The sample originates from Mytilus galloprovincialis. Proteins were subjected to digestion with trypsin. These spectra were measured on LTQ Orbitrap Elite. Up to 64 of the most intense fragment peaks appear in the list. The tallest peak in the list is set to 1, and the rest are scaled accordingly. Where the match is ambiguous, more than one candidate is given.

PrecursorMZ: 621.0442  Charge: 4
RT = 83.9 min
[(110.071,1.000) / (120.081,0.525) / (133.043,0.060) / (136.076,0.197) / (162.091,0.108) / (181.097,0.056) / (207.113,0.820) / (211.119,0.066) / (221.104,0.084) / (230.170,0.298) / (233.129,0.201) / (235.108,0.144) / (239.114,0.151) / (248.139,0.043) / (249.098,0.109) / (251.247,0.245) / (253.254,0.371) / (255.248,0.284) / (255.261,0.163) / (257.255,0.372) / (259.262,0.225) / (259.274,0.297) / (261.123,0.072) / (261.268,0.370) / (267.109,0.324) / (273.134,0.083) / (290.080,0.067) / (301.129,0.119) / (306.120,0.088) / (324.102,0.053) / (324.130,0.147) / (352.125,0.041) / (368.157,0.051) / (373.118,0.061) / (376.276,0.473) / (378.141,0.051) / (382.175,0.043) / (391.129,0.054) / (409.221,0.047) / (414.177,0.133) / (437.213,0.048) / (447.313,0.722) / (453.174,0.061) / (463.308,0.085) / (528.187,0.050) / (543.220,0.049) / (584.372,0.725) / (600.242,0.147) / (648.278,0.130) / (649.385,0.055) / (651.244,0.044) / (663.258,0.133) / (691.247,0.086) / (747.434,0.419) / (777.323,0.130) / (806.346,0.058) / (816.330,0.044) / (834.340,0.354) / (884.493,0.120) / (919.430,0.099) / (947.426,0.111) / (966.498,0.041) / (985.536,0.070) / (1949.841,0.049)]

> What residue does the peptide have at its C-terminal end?
Lysine, written K.

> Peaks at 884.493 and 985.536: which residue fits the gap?
The interval measures 101.043 and matches threonine (T), residue mass 101.048.

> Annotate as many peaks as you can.
110.071 [H immonium], 120.081 [F immonium], 133.043 [C(cam) immonium], 136.076 [Y immonium], 207.113 [a2], 211.119 [int TH-CO], 221.104 [int TH-H2O], 230.170 [whole tag], 233.129 [int PY-CO], 235.108 [b2], 239.114 [int TH], 249.098 [int EH-H2O], 261.123 [int PY], 267.109 [int EH], 273.134 [int HY-CO], 290.080 [int C(+57.02)E], 301.129 [int HY], 306.120 [int HEG-H2O], 324.102 [int YC(+57.02)], 324.130 [int HEG], 368.157 [int ETH], 373.118 [int C(+57.02)ET-H2O], 376.276 [y1], 382.175 [b3], 391.129 [int C(+57.02)ET], 414.177 [int FEH], 437.213 [int HEGL], 447.313 [y2], 453.174 [int EHEG], 528.187 [int C(+57.02)ETH], 543.220 [int FEHE], 584.372 [y3], 648.278 [b5], 651.244 [int PYC(+57.02)ET], 747.434 [y4], 777.323 [b6], 806.346 [a7], 816.330 [b7-H2O], 834.340 [b7], 884.493 [y5], 919.430 [a8], 947.426 [b8], 985.536 [y6]

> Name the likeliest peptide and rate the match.
  SFFEHEGLPYC(+57.02)ETHYHAK(+229.16) (99%)

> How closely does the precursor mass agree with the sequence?
The theoretical m/z is 621.0428, which gives an error of +2.2 ppm.

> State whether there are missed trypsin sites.
It has none.